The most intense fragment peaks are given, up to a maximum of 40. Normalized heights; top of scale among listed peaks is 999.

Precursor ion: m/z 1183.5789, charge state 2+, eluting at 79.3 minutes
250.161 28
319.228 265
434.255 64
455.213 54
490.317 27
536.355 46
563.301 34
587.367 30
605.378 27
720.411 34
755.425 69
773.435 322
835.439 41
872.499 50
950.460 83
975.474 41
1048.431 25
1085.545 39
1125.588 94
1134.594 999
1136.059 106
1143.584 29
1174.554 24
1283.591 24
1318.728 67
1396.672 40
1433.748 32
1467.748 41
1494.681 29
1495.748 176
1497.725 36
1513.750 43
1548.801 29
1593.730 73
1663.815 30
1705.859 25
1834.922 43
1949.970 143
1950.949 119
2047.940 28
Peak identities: parent-H3PO4²⁺ 1134.59, y7 773.44, y3 319.23, b14-H3PO4 1495.75, b18-H3PO4 1949.97, b9-H3PO4 950.46, b14 1593.73, y7-H2O 755.43, y12 1318.73, y4 434.26, PIED internal 455.21, y8 872.50, b5 536.36, b17-H3PO4 1834.92, b18-H3PO4²⁺ 975.47, b8-H3PO4 835.44, b13-H3PO4 1396.67, y5 563.30, b7-H3PO4 720.41, y13 1433.75, y15 1663.82, y14 1548.80, b18 2047.94, b2 250.16, b6-H3PO4 605.38, b16-H3PO4 1705.86, b9 1048.43, b12-H3PO4 1283.59, parent-H2O²⁺ 1174.55
Call: SR[Label:13C(6)]GPK[Label:2H(4)]S[Phospho]DDDGFEIVPIEDPAK[Label:2H(4)]
Certainty: near certain
Monoisotopic mass: 2365.1386 Da; Bonds covered: 11 of 20; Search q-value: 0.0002; Measured neutral mass: 2365.143 Da; Residues the ladder does not order: S1-R2, G3-K5, G10-I13, P15-I16, P19-K21

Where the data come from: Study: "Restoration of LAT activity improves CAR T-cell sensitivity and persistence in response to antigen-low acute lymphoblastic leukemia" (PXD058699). The analysed material came from Homo sapiens. Conditions of this sample: strain: Jurkat (CD22BBz CAR clone) co-incubated with NALM6; material: cells; time: 15 min co-incubation; extract: phosphopeptides (TiO2 and Fe-NTA enrichment); fraction: high pH fraction 11. Peptides were produced with trypsin as the protease. Spectra were acquired by HCD fragmentation; the instrument was Q Exactive HF-X.